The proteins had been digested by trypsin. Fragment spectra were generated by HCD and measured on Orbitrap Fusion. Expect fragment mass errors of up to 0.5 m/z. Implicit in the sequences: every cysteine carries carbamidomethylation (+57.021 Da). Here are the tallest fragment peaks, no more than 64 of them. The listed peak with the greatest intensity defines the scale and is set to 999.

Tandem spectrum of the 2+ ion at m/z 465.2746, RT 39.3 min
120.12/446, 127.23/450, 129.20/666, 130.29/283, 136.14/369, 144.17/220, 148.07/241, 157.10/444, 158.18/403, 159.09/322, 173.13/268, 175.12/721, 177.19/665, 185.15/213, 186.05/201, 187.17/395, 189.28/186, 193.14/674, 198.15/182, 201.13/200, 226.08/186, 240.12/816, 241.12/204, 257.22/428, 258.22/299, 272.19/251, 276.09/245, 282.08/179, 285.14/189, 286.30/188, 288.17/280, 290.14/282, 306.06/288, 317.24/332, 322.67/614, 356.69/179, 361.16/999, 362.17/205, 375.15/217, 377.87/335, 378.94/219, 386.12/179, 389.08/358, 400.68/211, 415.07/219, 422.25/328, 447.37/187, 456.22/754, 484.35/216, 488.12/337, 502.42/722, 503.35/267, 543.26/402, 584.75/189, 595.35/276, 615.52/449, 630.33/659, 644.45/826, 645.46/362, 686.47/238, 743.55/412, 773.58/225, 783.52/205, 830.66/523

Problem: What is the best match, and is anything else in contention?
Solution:
  VGSALLVDR - almost certain

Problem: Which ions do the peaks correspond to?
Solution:
456.22  prec-18(2+)
502.42  y4
175.12  y1
129.20  a2
830.66  y8
615.52  y5
157.10  b2
389.08  y3
290.14  y2
503.35  y4 M+1
272.19  y2-18
686.47  y6
773.58  y7
484.35  y4-18
226.08  b3-18

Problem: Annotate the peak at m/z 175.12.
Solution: mz=175.12; ion=y1; description=the last residue (R), charge 1+

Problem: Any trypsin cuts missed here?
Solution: There are none.

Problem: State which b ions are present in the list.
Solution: b2.